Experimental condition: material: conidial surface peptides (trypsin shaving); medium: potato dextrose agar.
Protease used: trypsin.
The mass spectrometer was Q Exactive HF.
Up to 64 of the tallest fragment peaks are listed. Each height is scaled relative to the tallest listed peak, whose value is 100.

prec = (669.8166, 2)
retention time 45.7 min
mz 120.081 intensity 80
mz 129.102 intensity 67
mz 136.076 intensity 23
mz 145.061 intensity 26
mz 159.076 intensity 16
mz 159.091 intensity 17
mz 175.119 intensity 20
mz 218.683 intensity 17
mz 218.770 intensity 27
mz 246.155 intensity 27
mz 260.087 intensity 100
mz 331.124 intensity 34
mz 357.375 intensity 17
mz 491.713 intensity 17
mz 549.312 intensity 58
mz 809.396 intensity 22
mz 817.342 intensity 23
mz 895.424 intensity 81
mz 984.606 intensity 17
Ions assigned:
imm F 120.081
b2 145.061
b3 260.087
b4 331.124
y4 549.312
y8 895.424
Sequence: SGDAISSGDLRNF, fairly high
PTMs: none
Molecular formula: C55H87N17O22
Mass error: -1.9 ppm
Intensity explained: 55%
Bond coverage: 5 of 12
Cleavage: one end was not made by the enzyme